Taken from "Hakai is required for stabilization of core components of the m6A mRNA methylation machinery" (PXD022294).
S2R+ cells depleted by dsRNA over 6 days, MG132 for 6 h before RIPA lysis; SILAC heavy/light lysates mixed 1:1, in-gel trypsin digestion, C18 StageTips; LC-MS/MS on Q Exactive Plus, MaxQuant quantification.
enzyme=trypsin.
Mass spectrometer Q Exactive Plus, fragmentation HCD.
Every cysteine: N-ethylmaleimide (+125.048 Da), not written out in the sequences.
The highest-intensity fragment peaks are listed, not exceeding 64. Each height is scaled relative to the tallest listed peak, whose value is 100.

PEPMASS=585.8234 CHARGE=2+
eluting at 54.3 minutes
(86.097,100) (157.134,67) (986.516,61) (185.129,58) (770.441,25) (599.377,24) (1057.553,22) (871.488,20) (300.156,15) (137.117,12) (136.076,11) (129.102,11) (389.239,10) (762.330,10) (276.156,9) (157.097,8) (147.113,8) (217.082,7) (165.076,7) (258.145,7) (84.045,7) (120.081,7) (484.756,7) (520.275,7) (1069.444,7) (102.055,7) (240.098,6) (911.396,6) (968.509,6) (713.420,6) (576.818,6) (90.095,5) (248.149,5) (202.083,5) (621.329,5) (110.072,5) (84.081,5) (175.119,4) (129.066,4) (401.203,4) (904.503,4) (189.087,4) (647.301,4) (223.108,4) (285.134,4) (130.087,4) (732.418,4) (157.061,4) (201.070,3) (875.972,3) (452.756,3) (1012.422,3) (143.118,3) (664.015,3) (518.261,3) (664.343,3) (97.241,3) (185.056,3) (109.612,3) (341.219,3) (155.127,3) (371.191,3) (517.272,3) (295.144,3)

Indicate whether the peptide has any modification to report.
Yes, the peptide is modified: deamidation on N3.

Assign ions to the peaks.
147.113: y1 +K, 276.156: y2 +E, 389.239: y3 +I, 599.377: y5 +PI, 713.420: y6 +N, 770.441: y7 +G, 871.488: y8 +T, 986.516: y9 +N[+0.9840], 1057.553: y10 +A, 185.129: b2 +LA, 300.156: b3 +N[+0.9840], 401.203: b4 +T, 129.102: y1-H2O, 130.087: y1-NH3, 258.145: y2-H2O, 968.509: y9-H2O, 484.756: y9-H2O^2, 520.275: y10-H2O^2, 157.134: a2, 576.818: prec-H2O^2, 189.087: internal N[+0.9840]T-CO, 217.082: internal N[+0.9840]T, 84.045: Imm-E-H2O, 84.081: Imm-K-NH3, 86.097: Imm-L/I, 102.055: Imm-E

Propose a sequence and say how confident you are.
* LAN[+0.9840]TGNPIIEK - firm

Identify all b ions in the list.
b2, b3 and b4.

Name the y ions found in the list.
y1, y2, y3, y5, y6, y7, y8, y9 and y10.

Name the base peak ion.
The identity of the m/z 86.097 peak is Imm-L/I: the immonium ion of leucine or isoleucine.

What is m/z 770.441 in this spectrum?
What appears at m/z 770.441 is y7, namely the last 7 residues (GNPIIEK), charge 1+.